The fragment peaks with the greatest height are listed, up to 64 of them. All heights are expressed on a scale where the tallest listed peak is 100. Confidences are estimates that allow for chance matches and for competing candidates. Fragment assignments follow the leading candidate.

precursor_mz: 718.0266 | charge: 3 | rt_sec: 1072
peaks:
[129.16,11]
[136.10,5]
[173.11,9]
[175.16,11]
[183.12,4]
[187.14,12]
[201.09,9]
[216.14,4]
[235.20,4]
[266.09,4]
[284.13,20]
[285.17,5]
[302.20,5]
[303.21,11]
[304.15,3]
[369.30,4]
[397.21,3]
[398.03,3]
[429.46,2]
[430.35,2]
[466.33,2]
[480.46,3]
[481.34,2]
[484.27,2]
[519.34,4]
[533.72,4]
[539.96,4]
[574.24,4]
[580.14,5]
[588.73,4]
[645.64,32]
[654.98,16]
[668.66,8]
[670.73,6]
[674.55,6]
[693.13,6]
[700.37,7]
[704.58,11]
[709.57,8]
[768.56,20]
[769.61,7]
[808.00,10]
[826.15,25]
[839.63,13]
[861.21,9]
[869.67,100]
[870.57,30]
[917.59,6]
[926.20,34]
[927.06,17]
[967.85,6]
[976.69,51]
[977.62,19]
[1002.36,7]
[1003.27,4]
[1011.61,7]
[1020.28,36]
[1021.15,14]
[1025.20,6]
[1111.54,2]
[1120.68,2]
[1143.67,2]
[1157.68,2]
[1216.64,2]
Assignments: 175.16 [y1 +R], 303.21 [y2 +K], 519.34 [y4 +SE], 533.72 [y8 2+], 654.98 [y10 2+ +NQ], 704.58 [y11 2+ +V], 768.56 [y12 2+ +Q], 826.15 [y13 2+ +D], 869.67 [y14 2+ +S], 926.20 [y15 2+ +L], 976.69 [y16 2+ +T], 1020.28 [y17 2+ +S], 201.09 [b2 +LS], 302.20 [b3 +T], 861.21 [b15 2+], 183.12 [b2-H2O], 284.13 [b3-H2O], 397.21 [b4-H2O], 484.27 [b5-H2O], 173.11 [a2]
Peptide: LSTLSDQVNQRDFESEKR [99%]
Mods: none
Chemical formula: C89H146N28O34
Monoisotopic mass: 2151.0556 Da
Intensity explained: 55%
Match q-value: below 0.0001
Source protein: Unconventional myosin-XVIIIa (Myo18a, Q9JMH9)
Protein positions: 1632-1649
Precursor neutral mass: 2151.058 Da
Stretches of unproven order: N9-Q10, R11-E14

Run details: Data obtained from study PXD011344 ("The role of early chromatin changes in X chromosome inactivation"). organism=Mus musculus. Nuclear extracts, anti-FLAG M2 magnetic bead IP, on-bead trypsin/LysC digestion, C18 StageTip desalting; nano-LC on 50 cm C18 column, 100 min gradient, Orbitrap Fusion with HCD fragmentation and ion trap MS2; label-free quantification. Sample conditions: strain: TX1072 female embryonic stem cell line or derived clone; material: embryonic stem cell nuclear extract; extract: anti-FLAG immunoprecipitation, on-bead digest. Protein cleavage by trypsin. Fragment spectra were generated by HCD and measured on Orbitrap Fusion. The fragment scans are low resolution (about ±0.5 m/z).